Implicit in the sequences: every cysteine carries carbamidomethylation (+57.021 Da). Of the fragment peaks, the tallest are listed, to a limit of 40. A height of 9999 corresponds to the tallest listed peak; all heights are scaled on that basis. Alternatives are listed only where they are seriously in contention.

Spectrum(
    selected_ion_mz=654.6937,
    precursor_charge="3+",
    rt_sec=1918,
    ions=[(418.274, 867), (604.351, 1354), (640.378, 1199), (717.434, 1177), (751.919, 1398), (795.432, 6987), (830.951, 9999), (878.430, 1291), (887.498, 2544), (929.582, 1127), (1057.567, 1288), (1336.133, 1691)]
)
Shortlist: {"STIASGSEDGKVIIWTIGK": 0.90}
Mods: none
Chemical formula: C87H144N22O29
Monoisotopic mass: 1961.0470 Da
Error: +6.3 ppm
Intensity explained: 82%
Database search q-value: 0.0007
Source protein: Protein transport protein SEC13 homolog A (SEC13A, Q9SRI1)
Position in protein: 227-245
Organism: Arabidopsis thaliana
Stretches of unproven order: S1-T2, G6-K11, V12-I13, T16-K19
Explained peaks:
mz,ion
418.27,y4
604.35,y5
717.43,y6
751.92,y14²⁺
795.43,y15²⁺
830.95,y16²⁺
887.50,y17²⁺
929.58,y8

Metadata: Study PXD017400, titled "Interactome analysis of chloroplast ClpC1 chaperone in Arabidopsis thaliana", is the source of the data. The sample is from Arabidopsis thaliana. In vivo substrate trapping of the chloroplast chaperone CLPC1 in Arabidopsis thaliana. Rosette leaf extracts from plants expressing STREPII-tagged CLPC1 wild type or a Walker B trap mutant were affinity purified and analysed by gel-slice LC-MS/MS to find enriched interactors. Recorded for this sample: material: rosette leaf, StrepTactin affinity eluate. The peptides come from proteins digested with trypsin. The mass spectrometer was Q Exactive.